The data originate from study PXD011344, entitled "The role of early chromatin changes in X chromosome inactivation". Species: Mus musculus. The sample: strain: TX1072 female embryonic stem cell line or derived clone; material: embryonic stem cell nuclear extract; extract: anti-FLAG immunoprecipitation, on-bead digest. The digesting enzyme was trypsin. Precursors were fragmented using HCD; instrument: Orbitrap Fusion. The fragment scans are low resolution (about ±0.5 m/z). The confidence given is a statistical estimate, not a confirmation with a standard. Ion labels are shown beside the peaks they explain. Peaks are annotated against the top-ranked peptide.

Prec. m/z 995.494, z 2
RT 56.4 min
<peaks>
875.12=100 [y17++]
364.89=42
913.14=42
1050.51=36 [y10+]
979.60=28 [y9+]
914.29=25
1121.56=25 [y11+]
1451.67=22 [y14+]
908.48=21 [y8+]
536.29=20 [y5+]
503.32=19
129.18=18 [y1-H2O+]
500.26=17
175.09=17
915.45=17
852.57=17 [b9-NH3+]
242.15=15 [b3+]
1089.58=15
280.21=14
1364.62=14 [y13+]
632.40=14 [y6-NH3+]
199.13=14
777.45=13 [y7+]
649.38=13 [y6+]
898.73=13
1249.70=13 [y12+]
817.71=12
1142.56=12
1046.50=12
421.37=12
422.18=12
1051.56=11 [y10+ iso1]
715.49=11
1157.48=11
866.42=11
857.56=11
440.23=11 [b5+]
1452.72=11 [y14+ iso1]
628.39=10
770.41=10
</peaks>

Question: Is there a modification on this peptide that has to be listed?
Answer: No reportable modification.

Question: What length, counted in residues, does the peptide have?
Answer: The peptide is 20 residues long.

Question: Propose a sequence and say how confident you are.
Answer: AAVPTVSDQAAAMQLSQCAK
Confidence in the match: very strong, 99%

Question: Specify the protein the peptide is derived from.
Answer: Talin-2 (Tln2, Q71LX4), residues 1009 to 1028.

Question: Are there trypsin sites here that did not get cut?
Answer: No missed sites.

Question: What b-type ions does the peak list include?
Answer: b3 and b5.

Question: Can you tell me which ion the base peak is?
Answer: m/z 875.12 is y17++: the last 17 residues (PTVSDQAAAMQLSQCAK), charge 2+.